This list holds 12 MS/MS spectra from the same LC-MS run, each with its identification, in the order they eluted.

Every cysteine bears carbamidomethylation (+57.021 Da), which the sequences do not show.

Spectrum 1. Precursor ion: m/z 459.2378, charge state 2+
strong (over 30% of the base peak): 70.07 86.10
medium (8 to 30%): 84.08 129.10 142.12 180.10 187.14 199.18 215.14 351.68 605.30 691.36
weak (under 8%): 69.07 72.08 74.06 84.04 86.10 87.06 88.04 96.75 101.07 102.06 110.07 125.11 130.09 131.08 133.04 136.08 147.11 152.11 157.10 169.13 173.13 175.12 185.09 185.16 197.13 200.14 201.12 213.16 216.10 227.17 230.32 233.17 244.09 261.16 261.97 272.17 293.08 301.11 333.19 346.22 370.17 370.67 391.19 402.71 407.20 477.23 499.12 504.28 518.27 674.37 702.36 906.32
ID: NEGLISER
Chance of being right: 95%
Close rivals: nothing close
Modifications: none | Bond coverage: 5 of 7 | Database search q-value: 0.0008
Identified fragments:
84.04,E-H2O immonium
86.10,L/I immonium
87.06,a1
102.06,E immonium
175.12,y1
216.10,a2
244.09,b2
301.11,b3
391.19,y3
504.28,y4
674.37,y6

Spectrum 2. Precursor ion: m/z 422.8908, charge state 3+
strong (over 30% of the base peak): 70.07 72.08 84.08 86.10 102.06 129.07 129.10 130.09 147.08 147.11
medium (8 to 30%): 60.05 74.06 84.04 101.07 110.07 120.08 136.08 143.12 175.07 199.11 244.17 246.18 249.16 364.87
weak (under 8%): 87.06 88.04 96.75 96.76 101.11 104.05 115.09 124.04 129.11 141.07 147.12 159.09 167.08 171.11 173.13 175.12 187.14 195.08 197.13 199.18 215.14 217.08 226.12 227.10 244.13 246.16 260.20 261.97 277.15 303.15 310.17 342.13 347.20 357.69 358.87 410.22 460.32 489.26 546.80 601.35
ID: SSPEDKYTLVK
Chance of being right: 85%
Close rivals: nothing close
Modifications: none | Bond coverage: 4 of 10 | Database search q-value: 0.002
Identified fragments:
60.05,a1
70.07,P immonium
72.08,V immonium
74.06,y1(2+)
84.04,E-H2O immonium
84.08,K-NH3 immonium
86.10,L/I immonium
88.04,D immonium
101.11,K immonium
102.06,E immonium
129.10,y1-H2O
130.09,y1-NH3
136.08,Y immonium
147.08,a2
147.11,y1
175.07,b2
187.14,int. TL-CO
197.13,int. TL-H2O
199.11,int. PE-CO
215.14,int. TL
227.10,int. PE
244.13,a3
246.18,y2
342.13,int. PED
364.87,y9(3+)
460.32,y4
489.26,y8-H2O(2+)
546.80,y9(2+)

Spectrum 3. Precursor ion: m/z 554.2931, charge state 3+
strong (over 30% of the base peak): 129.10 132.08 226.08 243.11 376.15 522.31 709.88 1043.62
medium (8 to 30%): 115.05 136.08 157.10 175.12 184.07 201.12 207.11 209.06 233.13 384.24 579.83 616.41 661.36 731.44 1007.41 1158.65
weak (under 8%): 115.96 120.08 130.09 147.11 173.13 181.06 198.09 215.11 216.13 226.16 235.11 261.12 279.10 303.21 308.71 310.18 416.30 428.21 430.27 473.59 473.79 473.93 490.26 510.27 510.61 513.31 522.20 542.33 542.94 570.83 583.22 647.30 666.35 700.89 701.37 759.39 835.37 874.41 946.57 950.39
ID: NQPYDPSKDSILKR
Chance of being right: 99%
Close rivals: nothing close
Modifications: none | Bond coverage: 11 of 13 | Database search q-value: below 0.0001
Identified fragments:
136.08,Y immonium
173.13,int. SI-CO
175.12,y1
201.12,int. SI
215.11,a2
216.13,int. SK
226.08,b2-NH3
233.13,int. PY-CO
243.11,b2
261.12,int. PY
279.10,int. YD
303.21,y2
308.71,y5(2+)
376.15,int. PYD
416.30,y3
428.21,int. DPSK
430.27,y7(2+)
473.59,y12(3+)
473.79,y8(2+)
513.31,y9-H2O(2+)
522.31,y9(2+)
570.83,y10-H2O(2+)
579.83,y10(2+)
616.41,y5
661.36,y11(2+)
701.37,y12-NH3(2+)
709.88,y12(2+)
731.44,y6
946.57,y8
1043.62,y9
1158.65,y10

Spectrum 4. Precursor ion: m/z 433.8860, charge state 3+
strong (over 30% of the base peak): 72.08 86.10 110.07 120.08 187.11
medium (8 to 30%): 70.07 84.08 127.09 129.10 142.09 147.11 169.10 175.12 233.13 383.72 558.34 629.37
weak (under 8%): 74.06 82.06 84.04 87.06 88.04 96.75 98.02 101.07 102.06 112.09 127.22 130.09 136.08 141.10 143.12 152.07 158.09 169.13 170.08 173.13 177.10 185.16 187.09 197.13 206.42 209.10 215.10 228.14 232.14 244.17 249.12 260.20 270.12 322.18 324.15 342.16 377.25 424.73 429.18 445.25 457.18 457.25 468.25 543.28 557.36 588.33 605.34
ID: DVDGFHALNVGR
Chance of being right: 99%
Close rivals: nothing close
Modifications: none | Bond coverage: 8 of 11 | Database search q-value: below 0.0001
Identified fragments:
72.08,V immonium
86.10,L/I immonium
87.06,N immonium
88.04,a1
110.07,H immonium
112.09,R-NH3 immonium
120.08,F immonium
158.09,y1-NH3
175.12,y1
187.11,a2
209.10,int. HA
215.10,b2
228.14,int. LN
232.14,y2
322.18,int. HAL
342.16,int. GFH
383.72,y7(2+)
445.25,y4
457.18,int. DGFH
457.25,y8(2+)
543.28,y10(2+)
558.34,y5
629.37,y6

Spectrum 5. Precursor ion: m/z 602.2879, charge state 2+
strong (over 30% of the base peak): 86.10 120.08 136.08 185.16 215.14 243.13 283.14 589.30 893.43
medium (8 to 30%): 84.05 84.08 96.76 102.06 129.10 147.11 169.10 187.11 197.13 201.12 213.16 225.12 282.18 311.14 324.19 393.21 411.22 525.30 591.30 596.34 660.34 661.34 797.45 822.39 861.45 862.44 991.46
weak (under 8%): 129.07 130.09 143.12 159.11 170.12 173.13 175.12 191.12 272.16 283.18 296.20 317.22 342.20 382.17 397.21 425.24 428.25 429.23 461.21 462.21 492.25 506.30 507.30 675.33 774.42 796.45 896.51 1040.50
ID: YFAFDNEAVK
Chance of being right: 99%
Close rivals: nothing close
Modifications: none | Bond coverage: 6 of 9 | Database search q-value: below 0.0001
Identified fragments:
84.05,E-H2O immonium
84.08,K-NH3 immonium
102.06,E immonium
120.08,F immonium
129.10,y1-H2O
130.09,y1-NH3
136.08,Y immonium
147.11,y1
283.14,a2
311.14,b2
317.22,y3
382.17,b3
428.25,y4-H2O
429.23,y4-NH3
675.33,y6
822.39,y7
893.43,y8
1040.50,y9
Further peaks fit a co-eluting peptide: EIVSLAPPTM[Oxidation]K, 2+, precursor 601.33. Ions: b2 243.13, b3 342.20, y4 492.25, y5 589.30, y6 660.34

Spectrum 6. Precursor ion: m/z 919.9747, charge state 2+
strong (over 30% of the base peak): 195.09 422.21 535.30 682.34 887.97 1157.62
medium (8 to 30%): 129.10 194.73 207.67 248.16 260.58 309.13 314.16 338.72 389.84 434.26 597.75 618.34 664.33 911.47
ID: HGNLLM[Oxidation]PAVNINDSVTK
Chance of being right: 90%
Close rivals: nothing close
Modifications: oxidation on M6 | Bond coverage: 7 of 16 | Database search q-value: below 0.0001
Identified fragments:
129.10,y1-H2O
195.09,b2
248.16,y2
309.13,b3
422.21,b4
434.26,y4
535.30,b5
618.34,b6-CH4SO
664.33,b6-H2O
682.34,b6
887.97,parent-CH4SO(2+)
911.47,parent-NH3(2+)
1157.62,y11

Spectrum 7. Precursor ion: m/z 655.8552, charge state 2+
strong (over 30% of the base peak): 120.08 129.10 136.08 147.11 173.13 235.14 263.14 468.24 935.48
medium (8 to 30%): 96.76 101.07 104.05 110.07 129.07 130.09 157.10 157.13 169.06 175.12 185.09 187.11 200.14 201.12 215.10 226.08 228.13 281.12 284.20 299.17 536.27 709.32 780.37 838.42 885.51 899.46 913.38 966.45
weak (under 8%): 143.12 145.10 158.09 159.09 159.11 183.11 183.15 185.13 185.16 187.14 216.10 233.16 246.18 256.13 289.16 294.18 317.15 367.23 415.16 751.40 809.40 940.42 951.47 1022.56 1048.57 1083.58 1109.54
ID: YVIPSAAFESVK
Chance of being right: 99%
Close rivals: nothing close
Modifications: none | Bond coverage: 5 of 11 | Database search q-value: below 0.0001
Identified fragments:
120.08,F immonium
129.10,y1-H2O
130.09,y1-NH3
136.08,Y immonium
147.11,y1
157.10,int. PS-CO
159.11,int. SV-CO
185.09,int. PS
187.11,int. SV
235.14,a2
246.18,y2
256.13,int. PSA
263.14,b2
468.24,y9(2+)
751.40,y7
935.48,y9
1048.57,y10

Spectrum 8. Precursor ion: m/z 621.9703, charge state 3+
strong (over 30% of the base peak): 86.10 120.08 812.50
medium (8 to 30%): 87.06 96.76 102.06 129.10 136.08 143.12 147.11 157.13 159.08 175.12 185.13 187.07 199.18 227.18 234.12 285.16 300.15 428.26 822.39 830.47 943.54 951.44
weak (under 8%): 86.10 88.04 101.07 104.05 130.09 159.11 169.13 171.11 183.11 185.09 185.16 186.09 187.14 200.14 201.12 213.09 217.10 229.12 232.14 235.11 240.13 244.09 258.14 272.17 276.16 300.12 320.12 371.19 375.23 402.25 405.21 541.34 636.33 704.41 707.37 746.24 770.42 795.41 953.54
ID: LALADAGDSVEDANFVEK
Chance of being right: 90%
Close rivals: nothing close
Modifications: none | Bond coverage: 8 of 17 | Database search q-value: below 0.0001
Identified fragments:
86.10,L/I immonium
87.06,N immonium
88.04,D immonium
102.06,E immonium
120.08,F immonium
129.10,y1-H2O
130.09,y1-NH3
147.11,y1
157.13,a2
185.13,b2
244.09,int. DAG
258.14,y2-H2O
276.16,y2
300.15,int. LAD
371.19,int. ALAD
375.23,y3
636.33,y5
707.37,y6
822.39,y7
951.44,y8

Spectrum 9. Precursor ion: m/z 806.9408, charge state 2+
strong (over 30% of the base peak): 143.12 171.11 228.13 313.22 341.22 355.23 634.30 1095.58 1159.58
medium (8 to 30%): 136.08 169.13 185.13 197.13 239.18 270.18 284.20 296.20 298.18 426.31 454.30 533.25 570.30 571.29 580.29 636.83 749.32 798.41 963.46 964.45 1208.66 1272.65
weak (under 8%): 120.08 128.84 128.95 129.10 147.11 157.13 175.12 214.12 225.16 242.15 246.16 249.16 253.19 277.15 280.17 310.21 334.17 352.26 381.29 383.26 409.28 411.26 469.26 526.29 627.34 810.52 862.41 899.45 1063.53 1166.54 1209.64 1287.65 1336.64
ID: AVGILPVTLDTPM[Oxidation]NR
Chance of being right: 99%
Close rivals: nothing close
Modifications: oxidation on M13 | Bond coverage: 10 of 14 | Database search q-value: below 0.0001
Identified fragments:
143.12,a2
169.13,int. PV-CO
171.11,b2
175.12,y1
197.13,int. PV
228.13,b3
270.18,int. VGI
280.17,int. PVT-H2O
284.20,int. GIL
298.18,int. PVT
310.21,int. LPV
313.22,a4
341.22,b4
383.26,int. VGIL
411.26,int. LPVT
426.31,a5
454.30,b5
526.29,int. PVTLD
533.25,y4
570.30,y5-CH4SO
580.29,y10(2+)
634.30,y5
636.83,y11(2+)
749.32,y6
798.41,y7-CH4SO
862.41,y7
899.45,y8-CH4SO
963.46,y8
1095.58,y10-CH4SO
1159.58,y10
1208.66,y11-CH4SO
1272.65,y11

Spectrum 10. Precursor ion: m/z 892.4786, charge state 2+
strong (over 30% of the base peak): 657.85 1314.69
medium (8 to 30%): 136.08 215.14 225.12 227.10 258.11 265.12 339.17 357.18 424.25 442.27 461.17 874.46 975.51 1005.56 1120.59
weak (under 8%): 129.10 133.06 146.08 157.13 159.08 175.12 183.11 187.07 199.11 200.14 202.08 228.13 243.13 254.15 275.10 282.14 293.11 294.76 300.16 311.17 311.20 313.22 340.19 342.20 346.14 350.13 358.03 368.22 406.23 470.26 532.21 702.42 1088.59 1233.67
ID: ELGGLPEITGDAIELTR
Chance of being right: 99%
Close rivals: nothing close
Modifications: none | Bond coverage: 8 of 16 | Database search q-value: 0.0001
Identified fragments:
159.08,int. TG
175.12,y1
187.07,int. DA
199.11,int. PE-CO
215.14,a2
225.12,b2-H2O
227.10,int. PE
228.13,int. LGG
243.13,b2
282.14,b3-H2O
300.16,b3
339.17,b4-H2O
340.19,int. LPE
357.18,b4
442.27,a5
470.26,b5
657.85,y12(2+)
874.46,y8
975.51,y9
1088.59,y10
1314.69,y12
Further peaks fit a co-eluting peptide: EYADALDIPFLETSAK, 2+, precursor 891.94. Ions: b2 293.11, y4 406.23, y9 1005.56, y10 1120.59, y11 1233.67

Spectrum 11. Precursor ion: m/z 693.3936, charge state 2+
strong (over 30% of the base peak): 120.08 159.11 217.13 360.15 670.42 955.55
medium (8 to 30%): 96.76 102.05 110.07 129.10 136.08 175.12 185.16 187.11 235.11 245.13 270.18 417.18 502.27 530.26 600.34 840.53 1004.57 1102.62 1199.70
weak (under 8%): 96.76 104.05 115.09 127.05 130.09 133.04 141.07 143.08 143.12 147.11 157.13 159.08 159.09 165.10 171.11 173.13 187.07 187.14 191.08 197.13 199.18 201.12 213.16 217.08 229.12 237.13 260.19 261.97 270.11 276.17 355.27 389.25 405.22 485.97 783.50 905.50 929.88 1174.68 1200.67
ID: SVPFDGLPALLTR
Chance of being right: 99%
Close rivals: nothing close
Modifications: none | Bond coverage: 8 of 12 | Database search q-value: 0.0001
Identified fragments:
120.08,F immonium
143.12,int. GL-CO
159.11,a2
171.11,int. GL
175.12,y1
187.11,b2
197.13,int. VP
217.13,int. PF-CO
245.13,int. PF
276.17,y2
360.15,int. PFD
389.25,y3
417.18,int. PFDG
530.26,int. PFDGL
600.34,y11(2+)
670.42,y6
840.53,y8
955.55,y9
1102.62,y10

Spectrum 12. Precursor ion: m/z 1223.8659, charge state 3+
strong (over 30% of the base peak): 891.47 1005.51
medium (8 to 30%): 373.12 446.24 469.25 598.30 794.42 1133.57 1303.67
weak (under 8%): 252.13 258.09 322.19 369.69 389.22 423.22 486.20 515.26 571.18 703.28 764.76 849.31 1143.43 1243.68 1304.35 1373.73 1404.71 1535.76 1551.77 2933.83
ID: SEPCDLM[Oxidation]FFGSDDNFENIMTGLQNPPVEFFR
Chance of being right: 90%
Close rivals: nothing close
Modifications: oxidation on M7 | Bond coverage: 12 of 30 | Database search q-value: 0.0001
Identified fragments:
258.09,int. PC
322.19,y2
373.12,int. PCD
423.22,int. PPVE
446.24,y7(2+)
469.25,y3
486.20,int. PCDL
571.18,b5-H2O
598.30,y4
794.42,y6
849.31,b7
891.47,y7
1005.51,y8
1133.57,y9
1143.43,b9
1303.67,y11
1404.71,y12
1535.76,y13

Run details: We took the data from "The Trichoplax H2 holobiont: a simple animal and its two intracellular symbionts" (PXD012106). Sampled organism(s): Trichoplax sp. H2. Experimental condition: material: whole animals. The proteins underwent trypsin digestion. Instrument and fragmentation method: Q Exactive, HCD.